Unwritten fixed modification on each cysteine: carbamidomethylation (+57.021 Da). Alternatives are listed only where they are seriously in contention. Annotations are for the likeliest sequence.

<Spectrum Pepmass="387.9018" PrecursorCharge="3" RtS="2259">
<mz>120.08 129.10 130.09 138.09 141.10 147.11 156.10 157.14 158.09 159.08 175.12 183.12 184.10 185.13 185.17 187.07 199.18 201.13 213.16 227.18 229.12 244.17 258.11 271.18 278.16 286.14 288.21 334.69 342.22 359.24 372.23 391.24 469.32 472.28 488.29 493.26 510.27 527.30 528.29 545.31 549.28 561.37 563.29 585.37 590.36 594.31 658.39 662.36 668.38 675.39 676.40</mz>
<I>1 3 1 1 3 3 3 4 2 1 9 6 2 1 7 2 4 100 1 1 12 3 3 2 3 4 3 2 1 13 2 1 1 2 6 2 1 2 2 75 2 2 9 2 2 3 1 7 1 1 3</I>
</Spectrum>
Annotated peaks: {"y1": 175.12, "y2": 288.21, "y3": 359.24, "y4": 488.29, "b2": 201.13, "b5": 545.31, "y1-NH3": 158.09, "y2-NH3": 271.18, "y3-NH3": 342.22, "b2-H2O": 183.12, "b5-H2O": 527.30, "b5-NH3": 528.29, "int. AI-CO": 157.14, "int. AI": 185.13}
Proposed sequence: VTRSTKEAIR via the M+1 peak, probability 80%
Observed mass: 1160.684 Da (M+1 peak)

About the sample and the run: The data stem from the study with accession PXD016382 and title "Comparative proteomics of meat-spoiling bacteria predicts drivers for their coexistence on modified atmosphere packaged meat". The sample: material: bacterial cells; medium: meat simulation medium; time: exponential growth phase. The enzyme used for digestion was trypsin. Instrument: Q Exactive HF-X (fragmentation by HCD).